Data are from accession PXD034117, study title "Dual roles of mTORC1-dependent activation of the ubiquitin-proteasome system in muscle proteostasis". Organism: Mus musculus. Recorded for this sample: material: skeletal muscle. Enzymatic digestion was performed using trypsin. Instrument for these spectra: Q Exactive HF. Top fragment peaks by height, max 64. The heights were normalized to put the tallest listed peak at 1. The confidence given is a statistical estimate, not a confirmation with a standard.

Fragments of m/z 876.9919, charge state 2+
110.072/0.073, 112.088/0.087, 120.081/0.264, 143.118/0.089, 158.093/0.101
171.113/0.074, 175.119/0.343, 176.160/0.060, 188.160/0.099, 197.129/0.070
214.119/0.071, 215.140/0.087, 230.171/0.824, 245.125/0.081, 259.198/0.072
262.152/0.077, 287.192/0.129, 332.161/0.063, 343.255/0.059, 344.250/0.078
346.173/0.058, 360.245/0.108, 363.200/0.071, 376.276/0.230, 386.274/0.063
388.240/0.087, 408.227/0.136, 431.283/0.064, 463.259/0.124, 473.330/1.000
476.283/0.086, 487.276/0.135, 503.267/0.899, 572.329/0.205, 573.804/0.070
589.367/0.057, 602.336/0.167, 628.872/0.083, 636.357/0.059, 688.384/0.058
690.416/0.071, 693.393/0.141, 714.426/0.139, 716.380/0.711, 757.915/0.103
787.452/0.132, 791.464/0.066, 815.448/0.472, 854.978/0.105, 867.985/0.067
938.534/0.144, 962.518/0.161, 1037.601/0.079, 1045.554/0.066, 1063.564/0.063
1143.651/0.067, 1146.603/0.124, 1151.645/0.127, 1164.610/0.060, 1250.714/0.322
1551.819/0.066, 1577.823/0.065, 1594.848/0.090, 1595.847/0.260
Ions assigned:
y1 +R 175.119
y2 +S 262.152
y3 +T 363.200
y4 +L 476.283
y5 +I 589.367
y6 +T 690.416
y7 +T 791.464
y8 +F 938.534
y9 +V 1037.601
y10 +N 1151.645
y11 +V 1250.714
b1 +(+229.16)-G 287.192
b2 +T 388.240
b3 +D 503.267
b4 +V 602.336
b5 +N 716.380
b6 +V 815.448
b7 +F 962.518
b8 +T 1063.564
b9 +T 1164.610
y1-NH3 158.093
y2-NH3 245.125
y3-NH3 346.173
b8-H2O 1045.554
b9-H2O 1146.603
a1 259.198
a2 360.245
a5 688.384
a6 787.452
prec-H2O++ 867.985
int TI-H2O 197.129
int VN 214.119
int TI 215.140
int FTTI 463.259
immonium R-NH3 112.088
immonium F 120.081
cleaved tag 230.171
Suggested sequence: (+229.16)-GTDVNVFTTILTSR (very high)
Molecular formula: C74[13C]4H130N19[15N]O25
Mass error: +4.1 ppm
Intensity explained: 64%
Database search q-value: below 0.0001
Species: Mus musculus